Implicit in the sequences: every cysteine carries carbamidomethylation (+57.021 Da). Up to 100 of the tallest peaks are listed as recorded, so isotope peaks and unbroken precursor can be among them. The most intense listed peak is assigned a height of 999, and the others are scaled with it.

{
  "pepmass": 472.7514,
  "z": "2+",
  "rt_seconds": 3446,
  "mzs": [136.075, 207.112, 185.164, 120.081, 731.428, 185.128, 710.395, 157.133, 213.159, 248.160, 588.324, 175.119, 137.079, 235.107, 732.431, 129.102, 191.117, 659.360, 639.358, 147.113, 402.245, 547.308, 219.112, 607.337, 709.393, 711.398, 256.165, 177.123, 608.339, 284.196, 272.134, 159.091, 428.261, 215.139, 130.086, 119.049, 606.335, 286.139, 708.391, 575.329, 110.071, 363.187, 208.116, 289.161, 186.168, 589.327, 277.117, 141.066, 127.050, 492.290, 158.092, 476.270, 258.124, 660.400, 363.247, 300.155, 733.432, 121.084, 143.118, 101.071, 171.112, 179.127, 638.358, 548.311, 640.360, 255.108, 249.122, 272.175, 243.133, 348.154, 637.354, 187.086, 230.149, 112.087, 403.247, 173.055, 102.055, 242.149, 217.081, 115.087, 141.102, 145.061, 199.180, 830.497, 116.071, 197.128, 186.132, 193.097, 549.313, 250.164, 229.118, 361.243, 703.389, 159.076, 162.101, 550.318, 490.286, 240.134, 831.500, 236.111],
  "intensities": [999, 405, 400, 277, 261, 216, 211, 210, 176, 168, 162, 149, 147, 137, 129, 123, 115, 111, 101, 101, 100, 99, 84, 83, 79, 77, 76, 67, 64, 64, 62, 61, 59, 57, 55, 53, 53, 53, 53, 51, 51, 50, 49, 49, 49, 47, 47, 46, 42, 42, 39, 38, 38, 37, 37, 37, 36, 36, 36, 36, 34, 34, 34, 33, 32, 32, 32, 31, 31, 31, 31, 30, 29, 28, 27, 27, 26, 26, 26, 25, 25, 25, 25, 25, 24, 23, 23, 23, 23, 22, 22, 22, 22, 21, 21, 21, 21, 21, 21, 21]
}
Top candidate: GDLAWINR
P(correct): 90%
Precursor error: +0.7 ppm
Explained intensity: 12%
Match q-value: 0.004
Neutral mass: 943.488 Da
Order not shown by the fragments: G1-D2
Matched peaks:
mz,ion
175.12,y1
289.16,y2
402.25,y3
588.32,y4
659.36,y5
173.06,b2
286.14,b3
158.09,y1-NH3
272.13,y2-NH3
145.06,a2
112.09,immonium R-NH3
159.09,immonium W
403.25,y3 iso1
589.33,y4 iso1

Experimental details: The sample was taken from Brugia malayi. Recorded for this sample: material: microfilariae; time: microfilariae; treatment: PNGase F deglycosylation in 18O water; extract: total tryptic peptides (no enrichment). Cleaved with trypsin. Measured on Q Exactive (HCD).